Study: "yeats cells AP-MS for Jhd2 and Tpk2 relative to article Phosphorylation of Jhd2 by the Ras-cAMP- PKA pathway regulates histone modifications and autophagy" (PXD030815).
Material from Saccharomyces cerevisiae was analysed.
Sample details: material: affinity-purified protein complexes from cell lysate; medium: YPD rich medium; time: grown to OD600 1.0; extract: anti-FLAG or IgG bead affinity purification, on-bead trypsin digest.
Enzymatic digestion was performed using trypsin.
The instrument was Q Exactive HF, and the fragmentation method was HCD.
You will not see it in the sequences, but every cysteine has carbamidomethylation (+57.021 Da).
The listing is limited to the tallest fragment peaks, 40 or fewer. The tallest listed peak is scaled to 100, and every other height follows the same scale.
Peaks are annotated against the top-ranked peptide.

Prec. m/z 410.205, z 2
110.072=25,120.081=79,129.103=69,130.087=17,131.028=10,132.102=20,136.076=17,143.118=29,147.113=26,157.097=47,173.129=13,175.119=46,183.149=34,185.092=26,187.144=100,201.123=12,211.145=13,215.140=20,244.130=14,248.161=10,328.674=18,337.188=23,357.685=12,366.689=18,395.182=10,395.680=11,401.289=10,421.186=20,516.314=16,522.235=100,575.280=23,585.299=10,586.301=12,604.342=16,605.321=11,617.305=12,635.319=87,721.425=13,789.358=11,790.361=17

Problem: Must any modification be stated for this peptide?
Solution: The answer is no.

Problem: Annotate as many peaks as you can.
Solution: 175.119 y1+ +R; 421.186 y3+ +MD; 522.235 y4+ +T; 635.319 y5+ +L; 366.689 y6++ +P; 185.092 b2+ +SP; 617.305 y5-H2O+; 357.685 y6-H2O++; 157.097 a2+

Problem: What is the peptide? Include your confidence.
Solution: SPLTMDR
Probability: 99%

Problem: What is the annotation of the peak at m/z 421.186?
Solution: Identity of m/z 421.186: y3+ - the last 3 residues (MDR), charge 1+.